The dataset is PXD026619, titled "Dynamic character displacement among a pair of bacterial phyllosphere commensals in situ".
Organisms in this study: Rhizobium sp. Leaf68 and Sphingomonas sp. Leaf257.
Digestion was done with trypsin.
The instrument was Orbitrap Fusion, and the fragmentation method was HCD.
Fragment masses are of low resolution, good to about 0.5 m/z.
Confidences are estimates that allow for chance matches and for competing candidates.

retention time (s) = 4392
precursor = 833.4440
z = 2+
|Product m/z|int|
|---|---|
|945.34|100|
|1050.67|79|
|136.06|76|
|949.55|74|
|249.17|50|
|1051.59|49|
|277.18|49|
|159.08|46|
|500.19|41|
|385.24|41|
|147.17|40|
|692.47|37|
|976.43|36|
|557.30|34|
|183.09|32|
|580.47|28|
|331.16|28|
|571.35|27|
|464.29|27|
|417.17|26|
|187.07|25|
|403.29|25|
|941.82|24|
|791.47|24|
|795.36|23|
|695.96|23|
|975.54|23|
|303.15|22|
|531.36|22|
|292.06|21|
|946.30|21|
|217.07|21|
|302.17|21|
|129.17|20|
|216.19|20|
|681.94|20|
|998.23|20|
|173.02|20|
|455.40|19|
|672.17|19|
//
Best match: SVDTNVTGTVYLLQR
Match confidence: 99%
Other candidates: none
PTMs: none; Molecular formula: C72H120N20O25; Share of listed intensity explained: 41%; Bond coverage: 8 of 14; Protein match: SDR family NAD(P)-dependent oxidoreductase (N4G62_01630, A0ABU5LLC3); Residues: 104-118; Residues whose order the peaks leave open: S1-V2, N5-V6, G8-T9, Y11-L13, Q14-R15
Marked peaks: Y immonium at 136.06, a_2 at 159.08, b_2 at 187.07, b_3 at 302.17, y_2 at 303.15, b_4-18 at 385.24, b_4 at 403.29, b_5-17 at 500.19, y_5 at 692.47, y_6 at 791.47, y_8 at 949.55, y_9 at 1050.67, y_9 iso1 at 1051.59